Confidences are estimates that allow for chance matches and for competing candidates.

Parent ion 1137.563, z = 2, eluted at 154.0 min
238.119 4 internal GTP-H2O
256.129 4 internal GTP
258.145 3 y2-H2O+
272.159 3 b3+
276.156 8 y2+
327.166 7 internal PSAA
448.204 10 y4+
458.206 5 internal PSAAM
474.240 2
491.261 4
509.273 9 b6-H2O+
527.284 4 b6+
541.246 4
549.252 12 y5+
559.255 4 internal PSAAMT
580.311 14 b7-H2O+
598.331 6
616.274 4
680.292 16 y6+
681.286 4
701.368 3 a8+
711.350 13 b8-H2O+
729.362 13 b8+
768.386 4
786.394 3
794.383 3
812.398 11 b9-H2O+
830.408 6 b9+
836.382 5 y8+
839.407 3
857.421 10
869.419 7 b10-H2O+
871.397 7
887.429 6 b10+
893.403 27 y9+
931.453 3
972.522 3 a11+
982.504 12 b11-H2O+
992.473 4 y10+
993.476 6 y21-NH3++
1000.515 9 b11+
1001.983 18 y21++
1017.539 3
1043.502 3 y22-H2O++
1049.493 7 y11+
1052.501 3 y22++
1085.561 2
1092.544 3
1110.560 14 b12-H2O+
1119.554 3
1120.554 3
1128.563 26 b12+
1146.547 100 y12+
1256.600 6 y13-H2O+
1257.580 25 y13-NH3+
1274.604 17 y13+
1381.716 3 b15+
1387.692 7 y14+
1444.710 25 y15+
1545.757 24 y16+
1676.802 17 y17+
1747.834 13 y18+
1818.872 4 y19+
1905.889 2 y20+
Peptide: LGTPSAAMTGIQPGVGGVMTGDEK
Confidence in the match: very high, 99%
Modified residues: none; Molecular formula: C95H160N26O34S2; Theoretical neutral mass: 2273.1032 Da; Share of listed intensity explained: 88%; Backbone bonds with an ion: 19 of 23; Neutral mass: 2273.111 Da; Residues whose order the peaks leave open: L1-G2, G17-V18, G21-D22, E23-K24

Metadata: Sample conditions: organism: Synechococcus; treatment: cyanophage infection. The digestion used trypsin. Fragmentation by HCD; spectra measured on Q Exactive.